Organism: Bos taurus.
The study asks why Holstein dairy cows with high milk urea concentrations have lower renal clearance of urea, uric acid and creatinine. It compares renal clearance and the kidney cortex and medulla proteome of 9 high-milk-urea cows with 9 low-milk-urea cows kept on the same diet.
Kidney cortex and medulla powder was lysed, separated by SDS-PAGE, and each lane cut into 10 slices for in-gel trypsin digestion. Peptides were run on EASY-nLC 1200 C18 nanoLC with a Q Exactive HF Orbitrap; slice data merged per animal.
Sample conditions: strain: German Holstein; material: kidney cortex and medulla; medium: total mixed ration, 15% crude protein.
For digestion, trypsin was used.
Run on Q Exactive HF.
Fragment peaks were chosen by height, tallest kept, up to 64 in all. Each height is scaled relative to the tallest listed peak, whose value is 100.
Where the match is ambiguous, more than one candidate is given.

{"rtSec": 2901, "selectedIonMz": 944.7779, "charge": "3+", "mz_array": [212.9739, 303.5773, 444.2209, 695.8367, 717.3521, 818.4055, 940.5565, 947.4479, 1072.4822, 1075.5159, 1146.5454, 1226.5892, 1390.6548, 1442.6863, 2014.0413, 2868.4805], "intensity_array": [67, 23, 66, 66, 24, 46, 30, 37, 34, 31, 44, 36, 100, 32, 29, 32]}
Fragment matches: y4 444.2209, y13^2+ 695.8367, y7 717.3521, y8 818.4055, y9 947.4479, b10 1072.4822, y10 1075.5159, y11 1146.5454, y13 1390.6548, b13 1442.6863
Candidate: SEPVKEEGSELEQPFAQETSSVGPDR
Probability correct: 90%
Molecular formula: C119H186N32O48; Theoretical neutral mass: 2831.3097 Da; Share of listed intensity explained: 69%; Neutral mass: 2831.312 Da